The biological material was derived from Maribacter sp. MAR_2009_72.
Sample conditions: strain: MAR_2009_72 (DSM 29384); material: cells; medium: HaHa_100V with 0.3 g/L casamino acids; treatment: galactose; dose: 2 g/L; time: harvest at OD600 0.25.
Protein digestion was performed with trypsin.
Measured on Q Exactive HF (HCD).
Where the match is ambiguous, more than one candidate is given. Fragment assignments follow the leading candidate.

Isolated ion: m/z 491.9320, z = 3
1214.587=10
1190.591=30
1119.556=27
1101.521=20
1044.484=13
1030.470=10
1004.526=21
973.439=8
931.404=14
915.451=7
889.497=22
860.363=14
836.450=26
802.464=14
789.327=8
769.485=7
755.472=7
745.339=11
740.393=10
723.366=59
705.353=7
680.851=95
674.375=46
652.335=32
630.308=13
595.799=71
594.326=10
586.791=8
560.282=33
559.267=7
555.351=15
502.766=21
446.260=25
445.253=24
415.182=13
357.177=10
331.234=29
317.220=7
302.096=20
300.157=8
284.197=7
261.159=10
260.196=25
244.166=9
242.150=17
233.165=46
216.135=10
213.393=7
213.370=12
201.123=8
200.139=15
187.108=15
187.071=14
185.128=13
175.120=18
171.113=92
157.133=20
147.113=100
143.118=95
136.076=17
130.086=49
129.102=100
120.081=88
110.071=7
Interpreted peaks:
y1+ +K	147.11
y2+ +I	260.20
y3+ +A	331.23
y4+ +D	446.26
y6+ +LD	674.38
y7+ +K	802.46
y8+ +S	889.50
y8++	445.25
y9+ +D	1004.53
y9++	502.77
y10+ +D	1119.56
y10++	560.28
y11+ +A	1190.59
y11++	595.80
y12++ +L	652.34
y13++ +G	680.85
b2+ +LG	171.11
b3+ +L	284.20
b12+	1214.59
y1-H2O+	129.10
y1-NH3+	130.09
y11-H2O++	586.79
a2+	143.12
int(LA-CO)	157.13
int(LA)	185.13
int(AD)	187.07
int(SK)	216.14
int(GLA)	242.15
int(LAD)	300.16
int(ADD)	302.10
int(GLAD)	357.18
int(LADD)	415.18
Leading candidate: LGLADDSKLDDAIK
Est. probability: 99%
Also possible: none close
Modifications: none
Formula: C63H108N16O24
Error: +1.3 ppm
Residues whose order the peaks leave open: L9-D10